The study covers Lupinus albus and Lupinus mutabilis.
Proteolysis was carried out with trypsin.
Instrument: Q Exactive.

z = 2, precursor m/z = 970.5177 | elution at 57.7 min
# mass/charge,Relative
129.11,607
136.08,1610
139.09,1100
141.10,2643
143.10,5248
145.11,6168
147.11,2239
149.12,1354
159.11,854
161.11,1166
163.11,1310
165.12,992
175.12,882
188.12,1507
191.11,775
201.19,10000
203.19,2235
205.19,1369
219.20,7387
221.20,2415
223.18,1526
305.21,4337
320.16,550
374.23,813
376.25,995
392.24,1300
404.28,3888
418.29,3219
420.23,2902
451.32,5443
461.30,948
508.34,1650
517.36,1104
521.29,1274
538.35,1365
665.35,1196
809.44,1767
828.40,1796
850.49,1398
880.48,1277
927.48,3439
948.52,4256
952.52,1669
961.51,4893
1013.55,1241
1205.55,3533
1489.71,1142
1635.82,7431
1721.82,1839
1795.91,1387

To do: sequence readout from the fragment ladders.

The precursor at m/z 970.5177, charge 2+, has a neutral mass of 1939.021 Da.

y ions in order from the C-terminus, measured from water plus a proton (19.018):
y1 451.32: +432.30 = K(+304.21)
y2 508.34: +57.02 = G
y? 850.49: +342.15 = residues left unassigned
y? 1013.55: +163.06 = Y
Last y -> MH+ (whole peptide): 926.48 = residues left unassigned

Series: b; read from: N-terminus; start: a proton (1.007):
b1 392.24: +391.23 = S with the terminal +304.21
b2 521.29: +129.05 = E
b4 665.35: +144.06 = a gap that may be G + S (this step gives no order)
b5 828.40: +163.05 = Y
b6 927.48: +99.08 = V
b8 1205.55: +278.07 = a gap that may be M + M(+15.99) (this step gives no order)
b? 1489.71: +284.16 = a gap that may be Q + R (this step gives no order)
MH+ - H2O - last b ion: 432.31 = K(+304.21)

Across the two ladders, b 1205.55 to the complement of y 850.49: 115.00 = D
Across the two ladders, b 1205.55 to the complement of y 508.34: 227.15 = a gap that may be A + R, or L/I + N, or Q + V (this step gives no order)

What the steps support is [+304.2054]-SE(144.06 Da)YVYD(227.15 Da)GK[+304.2054]; they leave the rest open.

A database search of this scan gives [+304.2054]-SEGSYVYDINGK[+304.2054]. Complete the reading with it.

144.06: GS, 144.053 by calculation
227.15: IN, 227.127 by calculation
The whole peptide comes to 1939.015 Da, against 1939.021 measured.

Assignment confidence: high, 99%
Fragment annotation:
- imm(Y), 136.08
- whole tag, 305.21
- b1, 392.24
- y1, 451.32
- y2, 508.34
- b2, 521.29
- b4, 665.35
- b5, 828.40
- y5, 850.49
- b6, 927.48
- p-H2O++, 961.51
- y6, 1013.55
- b8, 1205.55
- b11, 1489.71